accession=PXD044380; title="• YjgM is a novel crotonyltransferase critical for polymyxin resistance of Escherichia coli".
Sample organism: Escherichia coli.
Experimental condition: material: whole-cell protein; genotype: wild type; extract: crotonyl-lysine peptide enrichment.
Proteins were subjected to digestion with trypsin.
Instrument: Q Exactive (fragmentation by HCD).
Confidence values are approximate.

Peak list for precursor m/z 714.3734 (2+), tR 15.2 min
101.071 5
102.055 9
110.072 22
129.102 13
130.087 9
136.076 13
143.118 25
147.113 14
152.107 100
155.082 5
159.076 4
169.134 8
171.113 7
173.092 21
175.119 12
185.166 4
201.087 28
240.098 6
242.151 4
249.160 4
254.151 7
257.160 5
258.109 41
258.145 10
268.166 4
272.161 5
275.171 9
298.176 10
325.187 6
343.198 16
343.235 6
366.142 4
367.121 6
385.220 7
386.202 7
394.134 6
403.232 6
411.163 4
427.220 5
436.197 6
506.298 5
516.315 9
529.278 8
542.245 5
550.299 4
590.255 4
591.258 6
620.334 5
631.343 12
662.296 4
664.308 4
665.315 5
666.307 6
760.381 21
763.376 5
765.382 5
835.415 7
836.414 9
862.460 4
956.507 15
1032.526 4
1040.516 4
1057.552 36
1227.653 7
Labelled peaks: 101.071 = imm Q; 102.055 = imm E; 129.102 = y1-H2O+; 130.087 = y1-NH3+; 147.113 = y1+; 173.092 = a2+; 201.087 = b2+; 240.098 = b3-H2O+; 254.151 = int. GIT-H2O; 257.160 = y2-H2O+; 258.109 = b3+; 258.145 = y2-NH3+; 272.161 = int. GIT; 275.171 = y2+; 385.220 = y3-H2O+; 386.202 = y3-NH3+; 403.232 = y3+; 427.220 = int. TK(+68.03)E; 516.315 = y4+; 529.278 = y8++; 542.245 = int. TK(+68.03)ED; 631.343 = y5+; 760.381 = y6+; 956.507 = y7+; 1040.516 = y8-NH3+; 1057.552 = y8+; 1227.653 = y10+
Peptide matches:
1. AEGITK(+68.03)EDLQQK, 99%
Modifications: crotonylation on K6 | Molecular formula: C61H102N16O23 | Calculated mass: 1426.7304 Da | Mass error: +1.3 ppm | Matched intensity: 48% | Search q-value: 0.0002 | Order not fixed by the main ion series: A1-E2